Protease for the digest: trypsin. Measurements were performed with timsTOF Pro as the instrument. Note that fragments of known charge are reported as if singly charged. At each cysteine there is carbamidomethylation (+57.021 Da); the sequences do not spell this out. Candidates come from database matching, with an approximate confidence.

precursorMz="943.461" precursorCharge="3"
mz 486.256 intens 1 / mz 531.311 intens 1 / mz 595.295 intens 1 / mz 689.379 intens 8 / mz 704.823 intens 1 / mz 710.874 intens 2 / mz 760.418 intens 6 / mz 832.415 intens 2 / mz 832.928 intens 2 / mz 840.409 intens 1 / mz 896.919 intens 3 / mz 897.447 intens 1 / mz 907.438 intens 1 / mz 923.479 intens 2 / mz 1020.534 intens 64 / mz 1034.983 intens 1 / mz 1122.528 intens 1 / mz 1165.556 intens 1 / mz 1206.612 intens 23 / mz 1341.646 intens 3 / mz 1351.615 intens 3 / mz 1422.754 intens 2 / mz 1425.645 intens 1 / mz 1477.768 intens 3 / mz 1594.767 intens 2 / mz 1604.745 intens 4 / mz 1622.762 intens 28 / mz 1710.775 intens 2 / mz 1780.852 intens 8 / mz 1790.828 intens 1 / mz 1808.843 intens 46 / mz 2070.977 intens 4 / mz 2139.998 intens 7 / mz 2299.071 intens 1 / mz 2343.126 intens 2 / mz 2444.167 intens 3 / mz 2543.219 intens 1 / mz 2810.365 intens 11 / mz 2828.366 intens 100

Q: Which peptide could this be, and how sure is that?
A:
* GVEVTVGHEQEEGGK[hydroxyisobutyryl]WPYAGTAEAIK: probable, 90%

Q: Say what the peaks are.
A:
m/z 531.311: y5
m/z 689.379: y7
m/z 760.418: y8
m/z 923.479: y9
m/z 1020.534: y10
m/z 1206.612: y11
m/z 710.874: y12++
m/z 1477.768: y13
m/z 832.415: y15++
m/z 1122.528: y20++
m/z 2343.126: y21
m/z 2444.167: y22
m/z 2543.219: y23
m/z 486.256: b5
m/z 1165.556: b11
m/z 1351.615: b13
m/z 704.823: b14++
m/z 1622.762: b15
m/z 1808.843: b16
m/z 1034.983: b18++
m/z 2139.998: b19
m/z 1341.646: b25++
m/z 595.295: y11-NH3++
m/z 1604.745: b15-H2O
m/z 1790.828: b16-H2O
m/z 1594.767: a15
m/z 1780.852: a16
m/z 2828.366: precursor